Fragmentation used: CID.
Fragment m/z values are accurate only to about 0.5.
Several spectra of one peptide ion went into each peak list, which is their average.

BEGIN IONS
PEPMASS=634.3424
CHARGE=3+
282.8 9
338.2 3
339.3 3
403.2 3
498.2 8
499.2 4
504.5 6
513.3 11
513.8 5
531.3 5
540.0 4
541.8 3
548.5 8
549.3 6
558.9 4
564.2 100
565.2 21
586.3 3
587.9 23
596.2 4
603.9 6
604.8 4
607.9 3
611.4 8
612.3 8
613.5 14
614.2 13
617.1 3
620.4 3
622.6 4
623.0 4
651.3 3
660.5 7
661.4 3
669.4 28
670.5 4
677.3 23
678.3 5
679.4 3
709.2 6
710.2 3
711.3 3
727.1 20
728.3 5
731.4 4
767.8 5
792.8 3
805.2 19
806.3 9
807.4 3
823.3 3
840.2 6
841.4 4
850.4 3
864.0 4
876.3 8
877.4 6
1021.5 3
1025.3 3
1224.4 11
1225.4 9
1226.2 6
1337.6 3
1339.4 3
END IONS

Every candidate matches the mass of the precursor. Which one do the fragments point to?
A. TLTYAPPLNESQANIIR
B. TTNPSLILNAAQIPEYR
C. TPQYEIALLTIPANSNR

It is B, TTNPSLILNAAQIPEYR. Matched b and y ions stand at 1 for A, 18 for B and 0 for C.

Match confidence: very high
Peak assignments: 564.2 -> y4+; 669.4 -> b13++; 587.9 -> y10++; 677.3 -> y5+; 565.2 -> y4+ iso1; 727.1 -> b7+; 805.2 -> y6+; 614.2 -> b6+; 513.3 -> b10++; 1224.4 -> b12+; 282.8 -> y4++; 1225.4 -> b12+ iso1; 806.3 -> y6+ iso1; 876.3 -> y7+; 840.2 -> b8+; 678.3 -> y5+ iso1; 531.3 -> y9++; 596.2 -> b6-H2O+; 864.0 -> b16++; 792.8 -> y14++; 338.2 -> y2+; 1337.6 -> b13+; 1025.3 -> b10+